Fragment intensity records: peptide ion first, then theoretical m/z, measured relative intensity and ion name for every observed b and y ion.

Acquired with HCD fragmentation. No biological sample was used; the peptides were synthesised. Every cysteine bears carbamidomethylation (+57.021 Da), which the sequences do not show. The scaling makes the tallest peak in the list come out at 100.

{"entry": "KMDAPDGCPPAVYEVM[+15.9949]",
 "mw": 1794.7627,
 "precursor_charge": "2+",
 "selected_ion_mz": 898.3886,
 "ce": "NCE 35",
 "Mz": [166.053,260.143,265.122,375.170,394.164,438.173,446.207,486.699,535.226,543.260,557.228,570.744,620.278,715.308,766.331,875.339,921.439,972.391,1140.481,1239.550,1531.656],
 "height": [100,1,80,4,3,2,8,7,7,2,7,7,5,2,4,32,10,3,13,13,2],
 "label": ["y1","b2","y2","b3","y3","b8^2+","b4","b9^2+","b10^2+","b5","y4","b11^2+","b12^2+","b7","b14^2+","b8","y8","b9","b11","b12","b14"]}

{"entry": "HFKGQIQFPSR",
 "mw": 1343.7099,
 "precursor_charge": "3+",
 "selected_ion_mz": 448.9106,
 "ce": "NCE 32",
 "Mz": [175.119,180.106,235.629,253.640,262.151,285.135,299.658,317.669,356.200,359.204,413.230,420.230,438.240,470.251,493.764,506.272,530.799,542.290,598.310,604.333,634.331,747.415,839.452,875.473,932.495,986.521],
 "height": [22,12,1,3,8,23,9,1,9,100,3,5,2,3,1,95,5,1,20,4,58,14,3,1,10,1],
 "label": ["y1","y3^2+","b4^2+","y4^2+","y2","b2","b5^2+","y5^2+","b6^2+","y3","b3","b7^2+","y7^2+","b4","b8^2+","y4","y9^2+","b9^2+","b5","y10^2+","y5","y6","b7","y7","y8","b8"]}

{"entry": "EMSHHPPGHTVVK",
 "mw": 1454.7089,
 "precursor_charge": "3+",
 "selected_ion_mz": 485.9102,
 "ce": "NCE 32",
 "Mz": [147.113,173.128,246.181,417.745,598.320,622.240,640.378,737.430,834.483],
 "height": [76,20,40,100,31,22,22,40,63],
 "label": ["y1","y3^2+","y2","y8^2+","y11^2+","b5","y6","y7","y8"]}

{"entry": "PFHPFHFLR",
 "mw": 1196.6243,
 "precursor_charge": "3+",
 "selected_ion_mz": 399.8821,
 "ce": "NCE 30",
 "Mz": [175.119,218.139,245.128,286.669,288.203,360.203,382.187,408.729,435.271,477.259,550.793,572.330,626.309,719.399,763.367,816.452],
 "height": [26,6,14,29,32,12,37,62,45,44,11,46,7,27,2,100],
 "label": ["y1","y3^2+","b2","y4^2+","y2","y5^2+","b3","y6^2+","y3","y7^2+","y8^2+","y4","b5","y5","b6","y6"]}

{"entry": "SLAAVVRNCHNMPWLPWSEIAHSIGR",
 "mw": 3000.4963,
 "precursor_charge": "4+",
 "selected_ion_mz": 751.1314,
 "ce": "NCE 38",
 "Mz": [173.116,175.119,201.123,232.140,272.160,285.161,343.198,345.224,432.257,569.315,611.809,626.825,640.353,677.329,678.338,753.437,818.895,875.437,882.479,969.511,971.509,1155.591,1252.643],
 "height": [8,100,74,14,27,11,24,17,37,39,47,26,43,31,13,24,16,23,26,50,14,27,70],
 "label": ["y3^2+","y1","b2","y2","b3","y5^2+","b4","y3","y4","y5","b11^2+","y11^2+","y6","b12^2+","b17^3+","y7","b14^2+","b15^2+","y8","y9","b9","y10","y11"]}

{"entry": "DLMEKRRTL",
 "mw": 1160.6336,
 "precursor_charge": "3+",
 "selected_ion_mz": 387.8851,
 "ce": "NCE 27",
 "Mz": [132.102,229.118,337.227,401.748,467.269,515.777,523.811],
 "height": [1,4,7,8,100,1,7],
 "label": ["y1","b2","y5^2+","y6^2+","y7^2+","b8^2+","y8^2+"]}

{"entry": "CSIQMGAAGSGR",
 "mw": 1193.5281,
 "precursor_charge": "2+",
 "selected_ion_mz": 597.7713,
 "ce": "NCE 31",
 "Mz": [175.119,232.140,248.070,361.154,376.194,447.231,489.213,518.268,575.290,620.253,706.330,834.389,947.473,1034.505],
 "height": [12,2,41,29,18,21,16,17,100,4,93,96,29,9],
 "label": ["y1","y2","b2","b3","y4","y5","b4","y6","y7","b5","y8","y9","y10","y11"]}

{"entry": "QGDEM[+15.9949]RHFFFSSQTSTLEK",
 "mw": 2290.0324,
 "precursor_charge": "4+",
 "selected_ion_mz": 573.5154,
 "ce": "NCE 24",
 "Mz": [147.113,276.155,289.163,339.687,389.239,403.716,437.857,466.868,490.287,495.879,509.214,538.565,564.283,572.247,577.319,582.748,656.282,678.367,699.798,743.314,806.425,807.344,893.457],
 "height": [8,7,3,8,10,2,4,14,19,10,3,4,4,11,62,15,13,100,28,43,12,24,8],
 "label": ["y1","y2","y5^2+","y6^2+","y3","y7^2+","b10^3+","b11^3+","y4","b12^3+","b8^2+","b13^3+","y10^2+","b14^3+","y5","b9^2+","b10^2+","y6","b11^2+","b12^2+","y7","b13^2+","y8"]}

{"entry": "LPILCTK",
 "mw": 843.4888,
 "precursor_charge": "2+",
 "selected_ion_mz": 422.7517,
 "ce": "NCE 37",
 "Mz": [147.113,211.144,248.160,324.228,366.210,408.191,521.275,634.359,731.412],
 "height": [11,44,44,15,21,72,100,59,15],
 "label": ["y1","b2","y2","b3","y6^2+","y3","y4","y5","y6"]}

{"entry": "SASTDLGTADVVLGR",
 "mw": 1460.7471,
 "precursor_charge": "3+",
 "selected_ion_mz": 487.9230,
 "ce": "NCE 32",
 "Mz": [159.076,175.119,222.650,232.140,246.108,345.224,444.293,462.183,543.361,575.267,658.388,729.425,733.336,830.473,887.495,919.400],
 "height": [17,19,4,33,2,85,100,2,29,2,35,13,2,4,6,1],
 "label": ["b2","y1","y4^2+","y2","b3","y3","y4","b5","y5","b6","y6","y7","b8","y8","y9","b10"]}

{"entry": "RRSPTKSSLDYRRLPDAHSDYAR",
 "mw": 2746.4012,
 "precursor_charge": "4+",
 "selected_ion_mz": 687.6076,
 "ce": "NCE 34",
 "Mz": [157.108,175.119,374.672,409.219,540.606,564.810,611.278,643.685,780.404,783.396,810.406,812.407,819.374,864.441,1128.612],
 "height": [7,45,7,50,100,34,9,72,42,9,10,13,50,8,13],
 "label": ["b2^2+","y1","y6^2+","y3","y13^3+","b10^2+","y5","b16^3+","b20^3+","y20^3+","y13^2+","y21^3+","y7","y22^3+","b10"]}